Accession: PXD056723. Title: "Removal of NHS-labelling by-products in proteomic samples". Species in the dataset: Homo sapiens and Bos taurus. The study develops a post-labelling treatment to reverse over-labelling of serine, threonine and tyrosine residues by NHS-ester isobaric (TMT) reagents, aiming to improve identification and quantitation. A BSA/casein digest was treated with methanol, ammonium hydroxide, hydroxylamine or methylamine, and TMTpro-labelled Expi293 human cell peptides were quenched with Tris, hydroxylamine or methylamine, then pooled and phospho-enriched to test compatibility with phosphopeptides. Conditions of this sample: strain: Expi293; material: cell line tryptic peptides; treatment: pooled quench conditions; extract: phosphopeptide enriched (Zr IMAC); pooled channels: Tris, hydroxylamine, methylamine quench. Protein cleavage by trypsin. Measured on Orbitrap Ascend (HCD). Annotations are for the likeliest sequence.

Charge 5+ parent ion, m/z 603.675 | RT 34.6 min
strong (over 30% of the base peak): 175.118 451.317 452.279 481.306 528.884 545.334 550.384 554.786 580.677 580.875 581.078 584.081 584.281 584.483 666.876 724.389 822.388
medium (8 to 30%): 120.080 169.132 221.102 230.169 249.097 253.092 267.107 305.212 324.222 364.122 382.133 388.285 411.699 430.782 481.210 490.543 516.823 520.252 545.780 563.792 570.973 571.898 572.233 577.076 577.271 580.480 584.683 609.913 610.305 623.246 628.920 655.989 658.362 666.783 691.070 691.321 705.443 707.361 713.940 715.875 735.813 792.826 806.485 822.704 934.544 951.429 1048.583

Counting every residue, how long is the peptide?
Peptide length = 21 residues.

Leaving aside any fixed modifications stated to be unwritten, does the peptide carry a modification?
Yes. To report: a TMTpro tag on the N-terminus, phosphorylation on S3 and a TMTpro tag on K20.

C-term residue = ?
Arginine [R].

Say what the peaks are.
mz,ion
175.118,y1 +R
430.782,y5++
481.306,y6++ +T
516.823,y7++ +A
545.334,y8++ +G
666.876,y10++ +EN
724.389,y11++ +D
610.305,y14+++ +DEH
655.989,y15+++ +H
452.279,b1 +[TMTpro]-F
658.362,y10-NH3++
715.875,y11-NH3++
707.361,b4-H3PO4
822.388,b5-H3PO4
951.429,b6-H3PO4
666.783,b9-H3PO4++
792.826,b11-H3PO4++
584.081,prec-H3PO4^5
364.122,DEH-H2O internal
382.133,DEH internal
120.080,immonium F
305.212,intact tag
584.281,prec-H3PO4^5 13C
584.483,prec-H3PO4^5 13C2
584.683,prec-H3PO4^5 13C3

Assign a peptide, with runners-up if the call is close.
[TMTpro]-FAS[Phospho]DDEHDEHDENGATGPVK[TMTpro]R (prob. 99%)

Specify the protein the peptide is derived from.
Lupus La protein (SSB, P05455, Homo sapiens), residues 364 to 384.

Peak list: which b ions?
b1.

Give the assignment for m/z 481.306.
Peak at m/z 481.306, assigned y6++: the last 6 residues (TGPVKR), charge 2+.